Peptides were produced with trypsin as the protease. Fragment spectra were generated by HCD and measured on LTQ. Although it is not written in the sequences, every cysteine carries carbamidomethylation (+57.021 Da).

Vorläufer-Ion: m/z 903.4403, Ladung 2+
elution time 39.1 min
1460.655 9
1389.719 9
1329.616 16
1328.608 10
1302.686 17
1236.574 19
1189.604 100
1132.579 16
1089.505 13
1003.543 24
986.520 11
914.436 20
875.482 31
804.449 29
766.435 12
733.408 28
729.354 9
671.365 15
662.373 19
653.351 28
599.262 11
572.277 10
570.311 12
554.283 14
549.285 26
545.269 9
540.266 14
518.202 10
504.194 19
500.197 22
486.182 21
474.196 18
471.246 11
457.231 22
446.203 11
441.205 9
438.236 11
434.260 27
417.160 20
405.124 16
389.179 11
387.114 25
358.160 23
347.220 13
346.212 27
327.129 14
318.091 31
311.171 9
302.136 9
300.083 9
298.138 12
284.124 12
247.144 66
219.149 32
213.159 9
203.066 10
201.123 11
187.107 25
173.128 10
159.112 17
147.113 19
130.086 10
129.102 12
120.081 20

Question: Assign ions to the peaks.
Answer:
147.113 → y(1)
434.260 → y(4)
549.285 → y(5)
662.373 → y(6)
733.408 → y(7)
804.449 → y(8)
875.482 → y(9)
1003.543 → y(10)
1132.579 → y(11)
1189.604 → y(12)
1302.686 → y(13)
1389.719 → y(14)
187.107 → b(2)
302.136 → b(3)
417.160 → b(4)
504.194 → b(5)
129.102 → y(1)-18
130.086 → y(1)-17
986.520 → y(10)-17
284.124 → b(3)-18
486.182 → b(5)-18
599.262 → b(6)-18
159.112 → a(2)
173.128 → internal SI-28
201.123 → internal SI
203.066 → internal SD
300.083 → internal SDD-18
318.091 → internal SDD
405.124 → internal SDDS

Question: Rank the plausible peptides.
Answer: VSDDSIGEQAAALDSSLK, almost certain

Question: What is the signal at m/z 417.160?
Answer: The peak at m/z 417.160 is the ion b(4), which here means the first 4 residues (VSDD), charge 1+.